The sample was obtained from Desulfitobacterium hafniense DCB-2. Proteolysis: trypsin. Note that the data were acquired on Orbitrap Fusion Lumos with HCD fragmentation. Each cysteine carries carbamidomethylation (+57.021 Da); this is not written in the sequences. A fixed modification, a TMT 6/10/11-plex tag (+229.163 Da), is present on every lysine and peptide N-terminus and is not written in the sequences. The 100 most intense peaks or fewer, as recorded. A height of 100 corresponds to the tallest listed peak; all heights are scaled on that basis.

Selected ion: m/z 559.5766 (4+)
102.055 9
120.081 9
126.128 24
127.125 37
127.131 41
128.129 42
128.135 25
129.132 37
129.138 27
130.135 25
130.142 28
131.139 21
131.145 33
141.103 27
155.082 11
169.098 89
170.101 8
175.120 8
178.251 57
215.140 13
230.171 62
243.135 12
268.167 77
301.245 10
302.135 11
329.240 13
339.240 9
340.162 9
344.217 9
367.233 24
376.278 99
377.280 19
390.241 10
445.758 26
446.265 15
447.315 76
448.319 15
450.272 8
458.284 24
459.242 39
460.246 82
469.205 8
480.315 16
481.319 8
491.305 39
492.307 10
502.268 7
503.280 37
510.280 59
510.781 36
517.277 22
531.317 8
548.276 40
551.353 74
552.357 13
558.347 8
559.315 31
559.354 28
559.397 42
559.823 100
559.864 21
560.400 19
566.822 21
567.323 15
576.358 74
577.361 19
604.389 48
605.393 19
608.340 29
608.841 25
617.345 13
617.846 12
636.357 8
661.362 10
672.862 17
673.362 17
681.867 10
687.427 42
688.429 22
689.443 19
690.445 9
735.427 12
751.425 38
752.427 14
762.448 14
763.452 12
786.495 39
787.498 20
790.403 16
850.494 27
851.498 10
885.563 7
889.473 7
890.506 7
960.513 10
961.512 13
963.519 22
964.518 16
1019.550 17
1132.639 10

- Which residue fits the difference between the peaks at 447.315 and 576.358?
  Taking the difference yields 129.043, in agreement with glutamate (E), residue mass 129.043.

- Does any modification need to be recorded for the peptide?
  Modifications to report: none.

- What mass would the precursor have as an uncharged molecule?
  In daltons, 2234.277, from (m/z − 1.00728) × 4.

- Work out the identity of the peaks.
  376.278 y1+ +K; 447.315 y2+ +A; 576.358 y3+ +E; 689.443 y4+ +L; 367.233 b1+ +H; 480.315 b2+ +L; 551.353 b3+ +A; 762.448 b5+ +PN; 890.506 b6+ +Q; 445.758 b6++; 1019.550 b7+ +E; 510.280 b7++; 1132.639 b8+ +L; 566.822 b8++; 617.345 b9++ +T; 681.867 b10++ +E; 558.347 y3-H2O+; 608.340 b9-H2O++; 672.862 b10-H2O++; 302.135 TEA internal; 340.162 PNQ internal; 469.205 PNQE internal; 102.055 imm(E); 230.171 cleaved tag; 126.128 tag reporter; 127.125 tag reporter; 127.131 tag reporter; 128.129 tag reporter; 128.135 tag reporter; 129.132 tag reporter; 129.138 tag reporter; 130.135 tag reporter; 130.142 tag reporter; 131.139 tag reporter; 131.145 tag reporter; 377.280 y1+ iso1; 448.319 y2+ iso1; 481.319 b2+ iso1; 510.781 b7++ iso1; 552.357 b3+ iso1; 567.323 b8++ iso1; 577.361 y3+ iso1; 608.841 b9-H2O++ iso1; 617.846 b9++ iso1; 673.362 b10-H2O++ iso1; 690.445 y4+ iso1; 763.452 b5+ iso1

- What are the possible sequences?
  - HLAPNQELTEALLEAK, 0.99

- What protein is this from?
  Alanine dehydrogenase (Dhaf_2068, B8FRW7), residues 96 to 111.

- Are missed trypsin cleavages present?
  None were missed.

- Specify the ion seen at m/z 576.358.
  The ion y3+ accounts for m/z 576.358: the last 3 residues (EAK), charge 1+.